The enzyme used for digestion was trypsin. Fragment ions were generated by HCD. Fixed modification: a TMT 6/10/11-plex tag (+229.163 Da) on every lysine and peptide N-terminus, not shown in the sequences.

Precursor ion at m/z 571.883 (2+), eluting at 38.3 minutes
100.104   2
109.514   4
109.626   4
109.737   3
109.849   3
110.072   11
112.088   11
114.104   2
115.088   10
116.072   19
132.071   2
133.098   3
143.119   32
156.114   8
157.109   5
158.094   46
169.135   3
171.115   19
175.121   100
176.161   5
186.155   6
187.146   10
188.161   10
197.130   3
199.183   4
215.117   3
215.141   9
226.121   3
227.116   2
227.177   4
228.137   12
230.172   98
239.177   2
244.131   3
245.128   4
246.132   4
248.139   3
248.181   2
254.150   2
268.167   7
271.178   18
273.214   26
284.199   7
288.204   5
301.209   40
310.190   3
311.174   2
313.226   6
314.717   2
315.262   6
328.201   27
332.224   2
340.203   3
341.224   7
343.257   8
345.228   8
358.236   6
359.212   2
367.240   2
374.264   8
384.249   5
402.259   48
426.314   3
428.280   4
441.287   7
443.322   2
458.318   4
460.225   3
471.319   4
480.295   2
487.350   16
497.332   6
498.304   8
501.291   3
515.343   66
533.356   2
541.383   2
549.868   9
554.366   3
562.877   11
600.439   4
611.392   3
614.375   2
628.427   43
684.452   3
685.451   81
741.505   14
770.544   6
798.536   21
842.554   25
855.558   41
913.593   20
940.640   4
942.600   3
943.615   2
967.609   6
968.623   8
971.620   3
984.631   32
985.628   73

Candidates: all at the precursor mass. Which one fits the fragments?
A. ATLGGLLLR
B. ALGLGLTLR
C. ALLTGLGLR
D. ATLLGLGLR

D, i.e. ATLLGLGLR. Count the b and y ions that match: 10 for A, 7 for B, 10 for C and 13 for D.

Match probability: 99%
Explained peaks: 175.12 = y1+; 288.20 = y2+; 345.23 = y3+; 458.32 = y4+; 314.72 = y6++; 741.51 = y7+; 842.55 = y8+; 301.21 = b1+; 402.26 = b2+; 515.34 = b3+; 628.43 = b4+; 685.45 = b5+; 798.54 = b6+; 855.56 = b7+; 157.11 = y1-H2O+; 158.09 = y1-NH3+; 271.18 = y2-NH3+; 328.20 = y3-NH3+; 441.29 = y4-NH3+; 498.30 = y5-NH3+; 611.39 = y6-NH3+; 384.25 = b2-H2O+; 497.33 = b3-H2O+; 273.21 = a1+; 374.26 = a2+; 487.35 = a3+; 770.54 = a6+; 562.88 = prec-H2O++; 143.12 = LG-CO internal; 171.12 = LG internal; 187.15 = TL-CO internal; 197.13 = TL-H2O internal; 199.18 = LL-CO internal; 215.14 = TL internal; 227.18 = LL internal; 228.14 = GLG internal; 284.20 = LLG internal; 341.22 = LGLG internal; 112.09 = imm R-NH3; 230.17 = cleaved tag